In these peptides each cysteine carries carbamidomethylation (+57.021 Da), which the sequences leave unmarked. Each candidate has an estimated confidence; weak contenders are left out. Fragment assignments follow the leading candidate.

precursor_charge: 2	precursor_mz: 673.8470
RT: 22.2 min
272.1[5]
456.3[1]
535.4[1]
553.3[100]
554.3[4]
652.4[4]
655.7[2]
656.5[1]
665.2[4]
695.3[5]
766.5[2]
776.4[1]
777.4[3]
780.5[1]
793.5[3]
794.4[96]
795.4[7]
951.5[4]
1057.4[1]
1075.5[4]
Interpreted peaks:
272.1 y2
456.3 y4
553.3 y5
652.4 y6
780.5 y7
951.5 y9
695.3 b7
794.4 b8
1075.5 b11
776.4 b8-H2O
777.4 b8-NH3
795.4 b8 13C
Peptide call: [Gln->pyro-Glu]-QQGVGNQVPPSPR, probability 0.99
Formula: C57H91N19O19
Monoisotopic mass: 1345.6739 Da
Precursor error: +4.1 ppm
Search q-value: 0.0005
Protein's organism: Mycobacterium tuberculosis
Measured neutral mass: 1345.679 Da

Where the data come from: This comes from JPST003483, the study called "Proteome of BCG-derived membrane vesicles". Derived from Mycobacterium tuberculosis variant bovis BCG. Experimental condition: strain: BCG; material: membrane vesicles; extract: SDS-PAGE in-gel tryptic digest. Protease: trypsin. Instrument | LTQ Orbitrap Velos Pro. Fragment m/z values are accurate only to about 0.5.